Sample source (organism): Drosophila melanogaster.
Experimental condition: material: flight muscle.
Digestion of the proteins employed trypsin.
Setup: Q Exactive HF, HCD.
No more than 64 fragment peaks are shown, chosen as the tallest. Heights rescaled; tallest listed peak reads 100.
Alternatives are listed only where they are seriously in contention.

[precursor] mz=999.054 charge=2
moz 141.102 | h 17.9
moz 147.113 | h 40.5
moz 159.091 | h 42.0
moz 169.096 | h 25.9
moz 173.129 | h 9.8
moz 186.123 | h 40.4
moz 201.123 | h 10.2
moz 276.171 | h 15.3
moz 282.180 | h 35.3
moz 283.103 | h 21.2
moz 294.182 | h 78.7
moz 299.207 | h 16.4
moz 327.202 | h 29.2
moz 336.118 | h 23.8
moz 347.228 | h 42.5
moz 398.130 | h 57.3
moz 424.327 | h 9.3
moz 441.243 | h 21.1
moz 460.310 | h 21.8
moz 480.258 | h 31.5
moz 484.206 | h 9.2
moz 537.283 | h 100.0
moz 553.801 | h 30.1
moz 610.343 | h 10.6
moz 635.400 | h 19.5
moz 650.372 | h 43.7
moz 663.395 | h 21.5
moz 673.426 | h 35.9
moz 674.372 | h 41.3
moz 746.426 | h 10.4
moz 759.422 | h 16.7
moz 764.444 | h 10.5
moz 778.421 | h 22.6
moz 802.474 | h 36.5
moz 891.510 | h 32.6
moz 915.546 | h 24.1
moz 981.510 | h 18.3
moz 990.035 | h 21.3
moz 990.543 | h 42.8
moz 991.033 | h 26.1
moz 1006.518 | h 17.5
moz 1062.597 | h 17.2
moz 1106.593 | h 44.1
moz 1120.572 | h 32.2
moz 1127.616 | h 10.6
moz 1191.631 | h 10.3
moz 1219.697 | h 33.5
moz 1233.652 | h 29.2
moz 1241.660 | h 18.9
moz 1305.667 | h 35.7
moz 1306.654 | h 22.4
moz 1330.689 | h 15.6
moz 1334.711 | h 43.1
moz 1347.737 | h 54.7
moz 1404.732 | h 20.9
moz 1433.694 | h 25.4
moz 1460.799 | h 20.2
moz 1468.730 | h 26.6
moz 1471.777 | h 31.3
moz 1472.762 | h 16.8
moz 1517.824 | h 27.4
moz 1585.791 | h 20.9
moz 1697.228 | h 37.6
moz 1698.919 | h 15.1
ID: IK[Carbamidomethyl]LNHTLNDLQIGWFK
Confidence in the match: more likely than not
Measured neutral mass: 1996.093 Da
Assignments: 147.113 -> y1, 159.091 -> W immonium, 276.171 -> y2-H2O, 282.180 -> b2-NH3, 294.182 -> y2, 299.207 -> b2, 480.258 -> y3, 537.283 -> y4, 553.801 -> b9(2+), 610.343 -> b10(2+), 635.400 -> a5, 650.372 -> y5, 663.395 -> b5, 674.372 -> b11(2+), 746.426 -> b6-H2O, 759.422 -> b13(2+), 764.444 -> b6, 778.421 -> y6, 891.510 -> y7, 990.035 -> p-H2O(2+), 990.543 -> p-NH3(2+), 1006.518 -> y8, 1106.593 -> b9, 1120.572 -> y9, 1219.697 -> b10, 1233.652 -> y10, 1330.689 -> b11-NH3, 1334.711 -> y11, 1347.737 -> b11, 1460.799 -> b12, 1471.777 -> y12, 1517.824 -> b13, 1585.791 -> y13, 1698.919 -> y14